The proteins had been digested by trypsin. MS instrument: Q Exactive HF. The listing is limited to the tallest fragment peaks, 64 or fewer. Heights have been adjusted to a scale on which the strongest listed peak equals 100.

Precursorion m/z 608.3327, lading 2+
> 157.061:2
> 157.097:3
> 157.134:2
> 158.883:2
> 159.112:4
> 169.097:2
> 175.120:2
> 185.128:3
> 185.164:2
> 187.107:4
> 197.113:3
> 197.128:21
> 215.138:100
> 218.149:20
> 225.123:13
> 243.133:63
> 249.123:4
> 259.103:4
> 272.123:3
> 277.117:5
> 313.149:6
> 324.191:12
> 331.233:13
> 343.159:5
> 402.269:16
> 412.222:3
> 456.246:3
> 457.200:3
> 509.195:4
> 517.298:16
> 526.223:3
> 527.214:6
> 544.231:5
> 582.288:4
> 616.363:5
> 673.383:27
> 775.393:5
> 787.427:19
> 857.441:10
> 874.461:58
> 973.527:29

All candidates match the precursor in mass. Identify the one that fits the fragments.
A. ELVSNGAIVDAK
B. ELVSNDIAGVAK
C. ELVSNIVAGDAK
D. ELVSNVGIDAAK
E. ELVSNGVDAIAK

Candidate E.

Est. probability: 0.99
Fragment assignments: 157.097 (internal-GV); 157.134 (internal-AI-CO); 159.112 (internal-VS-CO); 169.097 (internal-VS-H2O); 185.128 (internal-AI); 187.107 (internal-VS); 215.138 (a2); 218.149 (y2); 225.123 (b2-H2O); 243.133 (b2); 259.103 (internal-SNG); 272.123 (internal-GVD); 324.191 (b3-H2O); 331.233 (y3); 343.159 (internal-GVDA); 402.269 (y4); 517.298 (y5); 582.288 (b6-H2O); 616.363 (y6); 673.383 (y7); 787.427 (y8); 857.441 (y9-NH3); 874.461 (y9); 973.527 (y10)